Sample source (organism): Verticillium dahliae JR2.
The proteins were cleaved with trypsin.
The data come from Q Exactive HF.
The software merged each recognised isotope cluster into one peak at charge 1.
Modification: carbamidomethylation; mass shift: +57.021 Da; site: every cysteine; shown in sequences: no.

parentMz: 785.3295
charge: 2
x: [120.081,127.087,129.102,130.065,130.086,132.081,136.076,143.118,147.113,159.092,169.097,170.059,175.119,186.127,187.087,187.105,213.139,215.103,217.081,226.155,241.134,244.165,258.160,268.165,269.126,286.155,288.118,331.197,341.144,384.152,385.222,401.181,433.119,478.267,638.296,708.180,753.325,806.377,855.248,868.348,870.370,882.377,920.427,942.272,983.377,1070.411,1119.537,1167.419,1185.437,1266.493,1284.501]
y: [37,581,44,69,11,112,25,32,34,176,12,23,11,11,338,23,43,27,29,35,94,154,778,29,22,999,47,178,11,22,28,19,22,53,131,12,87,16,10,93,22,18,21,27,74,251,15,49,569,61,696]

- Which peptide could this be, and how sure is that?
  VWVDSDDDCFSPK (confidence 0.98)

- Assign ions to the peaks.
  147.113 -> y1, 244.165 -> y2, 331.197 -> y3, 478.267 -> y4, 638.296 -> y5, 753.325 -> y6, 868.348 -> y7, 983.377 -> y8, 1070.411 -> y9, 1185.437 -> y10, 1284.501 -> y11, 286.155 -> b2, 385.222 -> b3, 129.102 -> y1-H2O, 130.086 -> y1-NH3, 226.155 -> y2-H2O, 1167.419 -> y10-H2O, 1266.493 -> y11-H2O, 258.160 -> a2, 187.105 -> internal-VD-CO, 215.103 -> internal-VD, 401.181 -> internal-WVD, 433.119 -> internal-DSDD, 120.081 -> imm(F), 159.092 -> imm(W)